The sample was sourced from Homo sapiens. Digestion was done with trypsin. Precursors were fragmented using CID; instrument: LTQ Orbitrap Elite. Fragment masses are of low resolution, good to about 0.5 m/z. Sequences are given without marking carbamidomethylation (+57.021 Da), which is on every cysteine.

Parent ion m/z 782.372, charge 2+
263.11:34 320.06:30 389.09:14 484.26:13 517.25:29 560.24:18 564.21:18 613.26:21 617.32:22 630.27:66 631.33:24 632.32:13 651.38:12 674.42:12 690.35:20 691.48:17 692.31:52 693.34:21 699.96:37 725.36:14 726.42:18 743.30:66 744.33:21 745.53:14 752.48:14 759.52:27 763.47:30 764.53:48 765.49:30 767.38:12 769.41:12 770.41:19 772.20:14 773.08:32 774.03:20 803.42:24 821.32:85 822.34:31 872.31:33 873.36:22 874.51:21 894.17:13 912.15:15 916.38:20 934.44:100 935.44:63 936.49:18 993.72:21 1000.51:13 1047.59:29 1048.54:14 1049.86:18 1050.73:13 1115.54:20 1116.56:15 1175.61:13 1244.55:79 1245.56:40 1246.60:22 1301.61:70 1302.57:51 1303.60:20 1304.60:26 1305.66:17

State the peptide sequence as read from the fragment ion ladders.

Precursor neutral mass is 1562.729 Da (m/z 782.372, charge state 2+).

Here is the y series, read from the C-terminus and starting from water plus a proton (19.018):
y2 263.11: +244.09 = tentatively D + E, or F + P, or L/I + M, or M(+15.99) + P, order unknown
y3 320.06: +56.95 = G
y5 564.21: +244.15 = tentatively D + E, or F + P, or L/I + M, or M(+15.99) + P, order unknown
y6 692.31: +128.10 = K/Q
y7 821.32: +129.01 = E
y8 934.44: +113.12 = L/I
y9 1047.59: +113.15 = L/I
y10 1175.61: +128.02 = K/Q
y11 1304.60: +128.99 = E
Remainder from the last y ion to MH+: 259.14 = tentatively C(+57.02) + V, or K/Q + M, order unknown

In the b series, reading runs from the N-terminus and begins at a proton (1.007):
b? 389.09: +388.08 = a stretch of undetermined residues
b? 517.25: +128.16 = K/Q
b? 630.27: +113.02 = L/I
b? 743.30: +113.03 = L/I
b? 872.31: +129.01 = E
b? 1000.51: +128.20 = K/Q
b? 1115.54: +115.03 = D
b? 1244.55: +129.01 = E
b? 1301.61: +57.06 = G
End of the b ladder to MH+ - H2O: 244.12 = tentatively D + E, or F + P, or L/I + M, or M(+15.99) + P, order unknown

That gives [259.14 Da]E(K/Q)LLE(K/Q)DEG[244.09 Da]; these steps do not settle the rest. Mass does not tell L from I, so L stands for either.

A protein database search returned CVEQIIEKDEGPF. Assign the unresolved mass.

Gap 259.14 -> C(cam)V (259.099)
Gap 244.09 -> PF (244.121)
Its calculated mass is 1562.729 Da, and the precursor gives 1562.729.

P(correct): 99%
Ions assigned: 263.11 is y2 | 320.06 is y3 | 389.09 is b3 | 517.25 is b4 | 564.21 is y5 | 613.26 is b5-NH3 | 630.27 is b5 | 631.33 is b5 iso1 | 692.31 is y6 | 693.34 is y6 iso1 | 699.96 is b12^2 | 725.36 is b6-H2O | 726.42 is b6-NH3 | 743.30 is b6 | 744.33 is b6 iso1 | 773.08 is prec-H2O^2 | 821.32 is y7 | 822.34 is y7 iso1 | 872.31 is b7 | 873.36 is b7 iso1 | 916.38 is y8-H2O | 934.44 is y8 | 935.44 is y8 iso1 | 1000.51 is b8 | 1047.59 is y9 | 1048.54 is y9 iso1 | 1115.54 is b9 | 1116.56 is b9 iso1 | 1175.61 is y10 | 1244.55 is b10 | 1245.56 is b10 iso1 | 1301.61 is b11 | 1302.57 is b11 iso1 | 1304.60 is y11 | 1305.66 is y11 iso1